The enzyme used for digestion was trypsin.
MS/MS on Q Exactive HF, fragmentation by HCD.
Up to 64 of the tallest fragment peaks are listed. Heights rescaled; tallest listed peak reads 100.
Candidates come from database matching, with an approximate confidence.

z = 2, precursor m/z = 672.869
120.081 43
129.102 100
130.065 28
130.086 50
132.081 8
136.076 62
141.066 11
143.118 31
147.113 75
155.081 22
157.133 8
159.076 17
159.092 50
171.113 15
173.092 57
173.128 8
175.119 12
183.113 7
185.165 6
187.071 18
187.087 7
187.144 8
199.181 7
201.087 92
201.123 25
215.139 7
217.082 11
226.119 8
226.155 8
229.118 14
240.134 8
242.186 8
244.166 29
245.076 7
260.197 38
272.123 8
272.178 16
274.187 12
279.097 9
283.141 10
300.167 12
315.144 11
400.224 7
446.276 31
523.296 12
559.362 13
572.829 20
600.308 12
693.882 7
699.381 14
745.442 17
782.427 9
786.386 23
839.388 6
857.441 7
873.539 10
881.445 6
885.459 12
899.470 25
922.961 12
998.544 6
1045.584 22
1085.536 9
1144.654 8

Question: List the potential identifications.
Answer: AEVGDKWIWLK
Conf.: very high

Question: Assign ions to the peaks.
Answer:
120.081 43 unknown
129.102 100 y1-H2O
130.065 28 unknown
130.086 50 y1-NH3
132.081 8 unknown
136.076 62 unknown
141.066 11 unknown
143.118 31 unknown
147.113 75 y1
155.081 22 unknown
157.133 8 unknown
159.076 17 unknown
159.092 50 immonium W
171.113 15 unknown
173.092 57 a2
173.128 8 unknown
175.119 12 unknown
183.113 7 unknown
185.165 6 unknown
187.071 18 unknown
187.087 7 unknown
187.144 8 unknown
199.181 7 unknown
201.087 92 b2
201.123 25 int EV-CO
215.139 7 unknown
217.082 11 unknown
226.119 8 unknown
226.155 8 unknown
229.118 14 int EV
240.134 8 unknown
242.186 8 y2-H2O
244.166 29 unknown
245.076 7 unknown
260.197 38 y2
272.123 8 int VGD
272.178 16 unknown
274.187 12 unknown
279.097 9 unknown
283.141 10 unknown
300.167 12 unknown
315.144 11 unknown
400.224 7 unknown
446.276 31 y3
523.296 12 y8++
559.362 13 y4
572.829 20 y9++
600.308 12 unknown
693.882 7 unknown
699.381 14 unknown
745.442 17 y5
782.427 9 unknown
786.386 23 b7
839.388 6 unknown
857.441 7 unknown
873.539 10 y6
881.445 6 b8-H2O
885.459 12 unknown
899.470 25 b8
922.961 12 unknown
998.544 6 unknown
1045.584 22 y8
1085.536 9 b9
1144.654 8 y9

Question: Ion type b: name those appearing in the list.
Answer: b2, b7, b8 and b9.